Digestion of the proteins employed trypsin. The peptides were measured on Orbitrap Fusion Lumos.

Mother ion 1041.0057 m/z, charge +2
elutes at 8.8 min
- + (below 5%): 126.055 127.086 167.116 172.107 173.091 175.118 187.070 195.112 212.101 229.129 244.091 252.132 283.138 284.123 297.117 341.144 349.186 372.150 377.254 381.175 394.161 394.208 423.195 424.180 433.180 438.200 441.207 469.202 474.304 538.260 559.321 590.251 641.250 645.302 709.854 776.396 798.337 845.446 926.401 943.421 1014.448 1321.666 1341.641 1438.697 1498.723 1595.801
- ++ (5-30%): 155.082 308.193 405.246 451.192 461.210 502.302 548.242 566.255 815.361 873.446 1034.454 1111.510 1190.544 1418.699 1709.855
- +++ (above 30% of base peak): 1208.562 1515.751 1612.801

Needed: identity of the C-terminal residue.
R = arginine.

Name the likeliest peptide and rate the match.
GEGAGPPPPLPPAQPGAEGGGDR
P(correct): 99%

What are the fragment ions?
{"GP-28 internal": 127.086, "GP internal": 155.082, "PP-28 internal": 167.116, "y1": 175.118, "b2": 187.070, "PP internal": 195.112, "b3": 244.091, "GPP internal": 252.132, "QPG internal": 283.138, "b4-18": 297.117, "PPL internal": 308.193, "GPPP internal": 349.186, "b5": 372.150, "PPAQ internal": 394.208, "PPPL internal": 405.246, "a6": 441.207, "b6-18": 451.192, "y5": 461.210, "b6": 469.202, "PPPPL internal": 502.302, "a7": 538.260, "b7-18": 548.242, "b7": 566.255, "y6": 590.251, "b8-18": 645.302, "y15^2+": 709.854, "y9-17": 798.337, "y9": 815.361, "a10": 845.446, "b10": 873.446, "y10-17": 926.401, "y10": 943.421, "y11": 1014.448, "y12": 1111.510, "y13-18": 1190.544, "y13": 1208.562, "y15": 1418.699, "y16-17": 1498.723, "y16": 1515.751, "y17": 1612.801, "y18": 1709.855}

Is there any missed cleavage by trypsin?
No, none.